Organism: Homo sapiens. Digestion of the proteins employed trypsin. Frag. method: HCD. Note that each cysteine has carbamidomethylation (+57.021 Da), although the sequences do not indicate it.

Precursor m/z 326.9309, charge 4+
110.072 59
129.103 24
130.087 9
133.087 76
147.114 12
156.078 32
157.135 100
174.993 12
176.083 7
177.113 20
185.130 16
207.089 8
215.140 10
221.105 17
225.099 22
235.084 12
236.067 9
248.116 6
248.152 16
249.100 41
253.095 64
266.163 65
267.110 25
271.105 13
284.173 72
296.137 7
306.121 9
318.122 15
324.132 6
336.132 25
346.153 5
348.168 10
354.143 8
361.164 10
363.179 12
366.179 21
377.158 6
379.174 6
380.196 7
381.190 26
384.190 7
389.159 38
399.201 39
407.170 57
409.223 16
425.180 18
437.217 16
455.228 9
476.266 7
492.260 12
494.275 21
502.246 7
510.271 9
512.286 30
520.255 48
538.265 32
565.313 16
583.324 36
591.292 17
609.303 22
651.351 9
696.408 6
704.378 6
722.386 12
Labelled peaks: {"y1+": 147.11, "y2+": 284.17, "y3+": 399.20, "y4+": 512.29, "y5+": 583.32, "y6+": 696.41, "b2+": 185.13, "b5+": 538.27, "b6+": 609.30, "b7+": 722.39, "y1-H2O+": 129.10, "y1-NH3+": 130.09, "y2-H2O+": 266.16, "y3-H2O+": 381.19, "y4-H2O+": 494.28, "b5-H2O+": 520.26, "b6-H2O+": 591.29, "b7-H2O+": 704.38, "a2+": 157.14, "a5+": 510.27, "internal HSA": 296.14, "internal EHS-H2O": 336.13, "internal EHS": 354.14, "internal IN[+0.9840]H": 366.18, "internal LEH": 380.20, "internal HSAL": 409.22, "internal EHSA": 425.18, "internal AIN[+0.9840]H": 437.22, "Imm-H": 110.07}
Peptide: ALEHSALAIN[+0.9840]HK
Conf.: firm
Mods: deamidation on N10
Elemental formula: C57H93N17O18
Mass error: +4.6 ppm
Neutral mass: 1303.694 Da